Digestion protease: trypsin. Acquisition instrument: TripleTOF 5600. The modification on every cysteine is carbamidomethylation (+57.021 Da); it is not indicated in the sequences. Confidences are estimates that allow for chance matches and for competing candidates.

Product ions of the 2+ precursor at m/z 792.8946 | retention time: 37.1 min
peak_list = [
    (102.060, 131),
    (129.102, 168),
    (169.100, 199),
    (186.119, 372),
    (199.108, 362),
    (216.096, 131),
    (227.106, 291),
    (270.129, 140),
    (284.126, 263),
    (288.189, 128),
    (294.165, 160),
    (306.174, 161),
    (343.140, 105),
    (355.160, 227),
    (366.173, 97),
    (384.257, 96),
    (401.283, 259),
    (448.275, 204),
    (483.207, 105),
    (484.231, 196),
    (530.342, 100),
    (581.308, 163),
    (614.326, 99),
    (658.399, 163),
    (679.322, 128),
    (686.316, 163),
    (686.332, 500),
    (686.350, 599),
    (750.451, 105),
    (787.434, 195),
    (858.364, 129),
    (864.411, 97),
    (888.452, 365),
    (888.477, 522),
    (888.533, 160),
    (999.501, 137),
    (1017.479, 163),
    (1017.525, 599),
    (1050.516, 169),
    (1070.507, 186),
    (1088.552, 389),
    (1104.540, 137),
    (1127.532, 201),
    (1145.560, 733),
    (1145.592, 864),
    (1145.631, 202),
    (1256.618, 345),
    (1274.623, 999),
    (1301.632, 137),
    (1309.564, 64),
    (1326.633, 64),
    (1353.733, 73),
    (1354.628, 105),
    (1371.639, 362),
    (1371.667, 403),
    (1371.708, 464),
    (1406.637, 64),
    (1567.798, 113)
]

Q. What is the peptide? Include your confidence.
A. NVPEGAETEQELIR, probability 0.99

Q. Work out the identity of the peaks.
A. y3+ = 401.283, y5+ = 658.399, y6+ = 787.434, y7+ = 888.477, y8+ = 1017.525, y9+ = 1088.552, y10+ = 1145.592, y11+ = 1274.623, y12+ = 1371.667, y12++ = 686.350, y3-NH3+ = 384.257, y8-H2O+ = 999.501, y11-H2O+ = 1256.618, y12-NH3+ = 1354.628, internal PEG = 284.126, internal PEGA = 355.160